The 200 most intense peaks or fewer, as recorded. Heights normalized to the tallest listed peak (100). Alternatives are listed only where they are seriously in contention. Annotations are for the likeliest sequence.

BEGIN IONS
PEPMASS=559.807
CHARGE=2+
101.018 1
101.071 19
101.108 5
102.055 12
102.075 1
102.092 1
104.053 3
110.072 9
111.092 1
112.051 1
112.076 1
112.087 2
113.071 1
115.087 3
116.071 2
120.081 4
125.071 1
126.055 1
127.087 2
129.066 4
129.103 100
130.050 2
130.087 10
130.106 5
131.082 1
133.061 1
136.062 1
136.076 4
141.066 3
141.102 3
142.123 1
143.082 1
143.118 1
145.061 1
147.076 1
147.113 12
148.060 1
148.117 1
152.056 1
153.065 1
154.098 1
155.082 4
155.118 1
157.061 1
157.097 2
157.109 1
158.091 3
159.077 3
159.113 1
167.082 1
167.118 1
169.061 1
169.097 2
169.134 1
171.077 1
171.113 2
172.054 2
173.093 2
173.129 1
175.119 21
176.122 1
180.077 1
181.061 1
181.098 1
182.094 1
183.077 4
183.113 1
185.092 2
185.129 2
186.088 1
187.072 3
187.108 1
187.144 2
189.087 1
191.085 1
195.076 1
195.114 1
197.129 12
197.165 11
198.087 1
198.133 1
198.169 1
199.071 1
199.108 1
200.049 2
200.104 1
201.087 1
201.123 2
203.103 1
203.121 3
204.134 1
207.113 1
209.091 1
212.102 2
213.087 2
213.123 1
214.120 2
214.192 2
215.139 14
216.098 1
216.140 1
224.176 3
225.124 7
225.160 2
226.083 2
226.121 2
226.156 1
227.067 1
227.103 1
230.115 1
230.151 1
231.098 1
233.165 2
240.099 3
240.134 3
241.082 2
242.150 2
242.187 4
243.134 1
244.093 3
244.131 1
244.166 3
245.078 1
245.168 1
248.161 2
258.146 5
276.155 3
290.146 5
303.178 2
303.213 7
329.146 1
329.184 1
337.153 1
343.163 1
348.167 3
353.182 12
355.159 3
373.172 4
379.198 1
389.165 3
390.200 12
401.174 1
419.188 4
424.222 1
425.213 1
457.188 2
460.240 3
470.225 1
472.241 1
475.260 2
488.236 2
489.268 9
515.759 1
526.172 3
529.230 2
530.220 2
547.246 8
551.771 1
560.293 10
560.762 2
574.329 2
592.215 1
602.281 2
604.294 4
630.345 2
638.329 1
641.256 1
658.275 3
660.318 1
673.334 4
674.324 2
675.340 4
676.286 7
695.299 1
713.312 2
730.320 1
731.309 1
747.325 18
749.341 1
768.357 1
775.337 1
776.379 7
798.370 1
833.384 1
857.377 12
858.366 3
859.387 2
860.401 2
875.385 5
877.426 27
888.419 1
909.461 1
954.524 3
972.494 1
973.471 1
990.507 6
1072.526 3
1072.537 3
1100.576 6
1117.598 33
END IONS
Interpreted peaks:
m/z 147.113: y1
m/z 276.155: y2
m/z 390.200: y3
m/z 489.268: y4
m/z 604.294: y5
m/z 776.379: y7
m/z 877.426: y8
m/z 990.507: y9
m/z 242.187: b2
m/z 630.345: b6
m/z 972.494: b9
m/z 129.103: y1-H2O
m/z 130.087: y1-NH3
m/z 258.146: y2-H2O
m/z 373.172: y3-NH3
m/z 472.241: y4-NH3
m/z 860.401: y8-NH3
m/z 224.176: b2-H2O
m/z 225.160: b2-NH3
m/z 101.108: a1
m/z 214.192: a2
m/z 102.055: Imm-E
m/z 130.106: y1-H2O 13C
m/z 148.117: y1 13C
Proposed sequence: KITTADVNEK (secure, 99%)
Mods: none; Formula: C47H83N13O18; Calculated monoisotopic mass: 1117.5979 Da; Cleavages seen: 8 of 9; From protein: NF-X1-type zinc finger protein NFXL1 (NFXL1, Q6ZNB6); Location: 750-759; Observed mass: 1117.599 Da

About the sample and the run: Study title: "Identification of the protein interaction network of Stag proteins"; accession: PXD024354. Species: Homo sapiens. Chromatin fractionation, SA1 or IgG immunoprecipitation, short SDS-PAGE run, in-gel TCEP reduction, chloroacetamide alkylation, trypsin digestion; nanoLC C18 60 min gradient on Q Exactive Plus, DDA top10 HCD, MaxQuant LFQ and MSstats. Sample conditions: strain: HCT116 RAD21-mAID-mClover OsTIR1; material: chromatin-bound protein immunoprecipitate. The protein sample was treated with trypsin for digestion. Note that fragments of known charge are reported as if singly charged.